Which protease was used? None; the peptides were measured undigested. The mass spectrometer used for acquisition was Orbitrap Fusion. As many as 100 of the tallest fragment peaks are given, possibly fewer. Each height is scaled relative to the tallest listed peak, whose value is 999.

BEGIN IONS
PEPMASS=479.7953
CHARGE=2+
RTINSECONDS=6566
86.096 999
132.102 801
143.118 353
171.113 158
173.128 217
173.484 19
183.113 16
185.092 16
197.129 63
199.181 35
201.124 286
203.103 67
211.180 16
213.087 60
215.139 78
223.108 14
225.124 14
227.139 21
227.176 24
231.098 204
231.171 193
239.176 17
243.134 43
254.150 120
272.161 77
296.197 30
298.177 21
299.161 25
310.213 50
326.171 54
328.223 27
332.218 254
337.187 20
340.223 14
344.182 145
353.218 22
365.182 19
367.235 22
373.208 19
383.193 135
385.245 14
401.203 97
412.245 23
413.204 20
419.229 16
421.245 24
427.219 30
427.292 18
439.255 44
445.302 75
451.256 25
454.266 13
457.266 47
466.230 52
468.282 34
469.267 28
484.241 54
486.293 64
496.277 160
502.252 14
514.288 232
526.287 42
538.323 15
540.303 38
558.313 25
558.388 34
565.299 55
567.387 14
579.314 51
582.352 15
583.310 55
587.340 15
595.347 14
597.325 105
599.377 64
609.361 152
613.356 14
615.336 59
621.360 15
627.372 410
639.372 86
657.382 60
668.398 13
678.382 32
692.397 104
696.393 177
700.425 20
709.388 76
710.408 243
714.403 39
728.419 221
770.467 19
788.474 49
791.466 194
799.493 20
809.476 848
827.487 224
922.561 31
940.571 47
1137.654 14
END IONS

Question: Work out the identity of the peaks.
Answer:
132.102	y1 +I
231.171	y2 +V
332.218	y3 +T
445.302	y4 +I
558.388	y5 +L
788.474	y7 +TE
171.113	b2 +GL
272.161	b3 +T
401.203	b4 +E
514.288	b5 +L
627.372	b6 +I
728.419	b7 +T
827.487	b8 +V
427.292	y4-H2O
770.467	y7-H2O
254.150	b3-H2O
383.193	b4-H2O
496.277	b5-H2O
609.361	b6-H2O
710.408	b7-H2O
809.476	b8-H2O
143.118	a2
373.208	a4
486.293	a5
599.377	a6
700.425	a7
799.493	a8
173.128	int. TV-CO
183.113	int. TV-H2O
197.129	int. LT-H2O
199.181	int. LI-CO
201.124	int. TV
203.103	int. TE-CO
213.087	int. TE-H2O
215.139	int. LT
225.124	int. EL-H2O
227.176	int. LI
231.098	int. TE
243.134	int. EL
310.213	int. LIT-H2O
326.171	int. LTE-H2O
328.223	int. LIT
344.182	int. LTE
457.266	int. LTEL
86.096	immonium L/I

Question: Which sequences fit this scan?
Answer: {"GLTELITVI": "very high, 99%"}

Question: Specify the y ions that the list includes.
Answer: y1, y2, y3, y4, y5 and y7.

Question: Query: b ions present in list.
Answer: b2, b3, b4, b5, b6, b7 and b8.

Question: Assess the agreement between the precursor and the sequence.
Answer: Since the calculated m/z is 479.7946, the error works out to +1.5 ppm.

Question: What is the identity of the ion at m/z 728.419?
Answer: The signal at m/z 728.419 corresponds to b7, namely the first 7 residues (GLTELIT), charge 1+.